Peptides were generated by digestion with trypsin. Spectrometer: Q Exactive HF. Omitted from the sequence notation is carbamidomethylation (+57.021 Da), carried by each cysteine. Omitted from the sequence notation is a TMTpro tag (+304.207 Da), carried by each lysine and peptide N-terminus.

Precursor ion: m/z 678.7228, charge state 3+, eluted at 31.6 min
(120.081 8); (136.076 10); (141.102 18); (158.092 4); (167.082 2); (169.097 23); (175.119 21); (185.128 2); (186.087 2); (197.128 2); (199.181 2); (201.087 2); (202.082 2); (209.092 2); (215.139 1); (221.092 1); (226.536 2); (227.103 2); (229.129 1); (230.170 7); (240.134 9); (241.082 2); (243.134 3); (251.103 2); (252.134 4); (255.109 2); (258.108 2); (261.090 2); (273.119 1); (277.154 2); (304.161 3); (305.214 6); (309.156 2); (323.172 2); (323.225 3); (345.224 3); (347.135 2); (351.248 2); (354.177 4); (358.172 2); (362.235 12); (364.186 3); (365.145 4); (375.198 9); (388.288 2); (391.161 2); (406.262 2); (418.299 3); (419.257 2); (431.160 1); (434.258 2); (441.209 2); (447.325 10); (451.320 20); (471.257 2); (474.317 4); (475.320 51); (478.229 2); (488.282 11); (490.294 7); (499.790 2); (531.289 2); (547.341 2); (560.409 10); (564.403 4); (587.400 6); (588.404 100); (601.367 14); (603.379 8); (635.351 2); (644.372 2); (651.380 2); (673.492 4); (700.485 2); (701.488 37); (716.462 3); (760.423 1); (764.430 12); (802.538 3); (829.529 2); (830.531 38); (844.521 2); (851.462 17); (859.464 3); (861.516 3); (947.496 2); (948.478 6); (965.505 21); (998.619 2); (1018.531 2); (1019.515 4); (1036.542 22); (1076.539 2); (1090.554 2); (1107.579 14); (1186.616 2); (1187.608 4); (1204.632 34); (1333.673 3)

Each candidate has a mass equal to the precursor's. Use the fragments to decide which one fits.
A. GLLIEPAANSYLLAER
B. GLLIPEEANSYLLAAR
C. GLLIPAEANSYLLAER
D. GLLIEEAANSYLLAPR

Candidate A. A count of matched b and y ions gives 18 for A, 7 for B, 15 for C and 8 for D.

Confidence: 99%
Fragment assignments:
immonium Y	136.076
internal PA-CO	141.102
y1-NH3	158.092
internal PA	169.097
y1	175.119
internal LA	185.128
internal AN	186.087
internal AE	201.087
internal NS	202.082
internal EP-H2O	209.092
internal IE-CO	215.139
internal EP	227.103
internal PAA	240.134
internal IE	243.134
internal SY	251.103
internal ANS-H2O	255.109
internal ANS	273.119
internal YL	277.154
y2	304.161
intact tag	305.214
internal NSY-H2O	347.135
internal PAAN	354.177
y3-NH3	358.172
b1	362.235
internal SYL	364.186
internal NSY	365.145
y3	375.198
internal PAANS	441.209
a2	447.325
y4-NH3	471.257
b2	475.320
internal NSYL	478.229
y4	488.282
a3	560.409
b3	588.404
y5	601.367
a4	673.492
b4	701.488
y6	764.430
a5	802.538
b5	830.531
y7	851.462
y8-H2O	947.496
y8-NH3	948.478
y8	965.505
b7	998.619
y9-H2O	1018.531
y9-NH3	1019.515
y9	1036.542
y10-NH3	1090.554
y10	1107.579
y11-H2O	1186.616
y11-NH3	1187.608
y11	1204.632
y12	1333.673